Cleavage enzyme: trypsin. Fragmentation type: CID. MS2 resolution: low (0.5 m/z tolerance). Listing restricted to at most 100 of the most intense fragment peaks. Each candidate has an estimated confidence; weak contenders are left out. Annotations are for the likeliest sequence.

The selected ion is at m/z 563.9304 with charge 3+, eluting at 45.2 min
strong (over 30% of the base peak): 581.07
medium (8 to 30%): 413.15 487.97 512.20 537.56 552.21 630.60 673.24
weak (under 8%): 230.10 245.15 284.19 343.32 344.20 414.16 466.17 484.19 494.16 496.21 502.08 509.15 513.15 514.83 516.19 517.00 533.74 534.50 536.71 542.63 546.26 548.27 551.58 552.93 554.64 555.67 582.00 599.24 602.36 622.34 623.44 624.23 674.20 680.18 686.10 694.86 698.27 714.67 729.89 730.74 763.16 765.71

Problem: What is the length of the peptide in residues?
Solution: 15 residues.

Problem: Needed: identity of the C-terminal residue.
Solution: It is lysine (K).

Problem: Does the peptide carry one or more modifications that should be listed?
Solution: Negative.

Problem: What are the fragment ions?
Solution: 487.97 y(8)^2; 537.56 y(9)^2 +V; 581.07 y(10)^2 +S; 630.60 y(11)^2 +V; 680.18 b(12)^2; 413.15 b(4)-H2O; 512.20 b(5)-H2O; 414.16 b(4)-H2O isotope; 513.15 b(5)-H2O isotope

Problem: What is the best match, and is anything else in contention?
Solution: EGDEVSVHYDPMIAK
Estimated confidence: secure
Runners-up: none found

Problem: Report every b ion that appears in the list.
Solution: b12.